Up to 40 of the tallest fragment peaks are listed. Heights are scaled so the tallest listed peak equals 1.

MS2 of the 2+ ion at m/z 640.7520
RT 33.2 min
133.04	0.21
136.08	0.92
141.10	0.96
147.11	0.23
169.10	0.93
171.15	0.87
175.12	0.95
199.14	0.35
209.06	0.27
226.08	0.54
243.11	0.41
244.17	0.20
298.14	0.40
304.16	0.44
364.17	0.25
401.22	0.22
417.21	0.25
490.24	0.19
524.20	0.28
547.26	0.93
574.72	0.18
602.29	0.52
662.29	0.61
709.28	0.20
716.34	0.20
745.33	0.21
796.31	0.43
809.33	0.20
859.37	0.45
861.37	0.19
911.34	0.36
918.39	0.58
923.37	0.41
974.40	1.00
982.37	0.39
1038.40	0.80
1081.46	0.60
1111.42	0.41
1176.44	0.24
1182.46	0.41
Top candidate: NQDNM[+15.9949]DGWER, very strong
Monoisotopic mass: 1279.4888 Da; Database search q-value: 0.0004; Source protein: UMP-CMP kinase (732890, Q1HQ94); Residues: 107-116; Organism: Bombyx mori; Observed mass: 1279.489 Da
Matched peaks:
175.12,y1+
226.08,b2-NH3+
243.11,b2+
304.16,y2+
490.24,y3+
547.26,y4+
574.72,y9-H2O++
662.29,y5+
745.33,y6-CH4SO+
809.33,y6+
859.37,y7-CH4SO+
923.37,y7+
974.40,y8-CH4SO+
1038.40,y8+

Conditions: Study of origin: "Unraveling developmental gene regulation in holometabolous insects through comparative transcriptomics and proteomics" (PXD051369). Species: Bombyx mori. Experimental condition: material: whole animal; time: pupa, day 3 post-pupation; stage: pupa. Peptides were produced with trypsin as the protease. Fragmentation by HCD; spectra measured on Orbitrap Exploris 480.